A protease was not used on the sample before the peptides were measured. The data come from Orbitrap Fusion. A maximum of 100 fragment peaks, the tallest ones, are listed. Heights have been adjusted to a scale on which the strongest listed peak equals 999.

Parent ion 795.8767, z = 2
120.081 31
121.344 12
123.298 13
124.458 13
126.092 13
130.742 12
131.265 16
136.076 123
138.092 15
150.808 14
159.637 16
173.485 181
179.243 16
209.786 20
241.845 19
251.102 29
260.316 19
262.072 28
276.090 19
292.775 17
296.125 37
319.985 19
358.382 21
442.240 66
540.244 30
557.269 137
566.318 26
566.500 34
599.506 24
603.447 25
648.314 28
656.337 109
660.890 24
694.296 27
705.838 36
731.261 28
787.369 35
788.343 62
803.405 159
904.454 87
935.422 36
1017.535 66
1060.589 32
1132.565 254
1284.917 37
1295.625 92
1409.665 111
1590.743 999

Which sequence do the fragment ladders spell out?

Given a precursor m/z of 795.8767 and a charge of 2+, the neutral mass equals 1589.739 Da.

y ladder as read from the C-terminus, with water plus a proton (19.018) as the base:
y2 296.125: +277.107 = maybe N + Y; order not shown
y 788.343: +492.218 = a gap, not read here
y 935.422: +147.079 = F
The gap from the last y ion to the whole peptide (MH+) is 655.32, which corresponds to a gap, not read here

b series, reading in from the N-terminus, initial value a proton (1.007):
b 442.240: +441.233 = a gap, not read here
b 557.269: +115.029 = D
b 656.337: +99.068 = V
b 803.405: +147.068 = F
b 904.454: +101.049 = T
b 1017.535: +113.081 = L/I
b 1132.565: +115.030 = D
b 1295.625: +163.060 = Y
b 1409.665: +114.040 = N
Mass difference, last b ion to MH+ minus H2O: 163.07 = Y

The steps fix {441.233}DVFTLDYNY, where a mass stands for residues that they leave open. Any L could be I.

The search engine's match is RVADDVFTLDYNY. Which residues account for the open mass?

441.233 = RVAD (calculated 441.234)
Whole peptide: calculated 1589.736 Da, measured 1589.739.

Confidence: firm
Peak annotations: y2 at 296.125 | y6 at 788.343 | y7 at 935.422 | b4 at 442.240 | b5 at 557.269 | b6 at 656.337 | b7 at 803.405 | b8 at 904.454 | b9 at 1017.535 | b10 at 1132.565 | b11 at 1295.625 | b11^2+ at 648.314 | b12 at 1409.665 | b5-17 at 540.244 | p-17^2+ at 787.369 | p at 1590.743 | immonium F at 120.081 | immonium Y at 136.076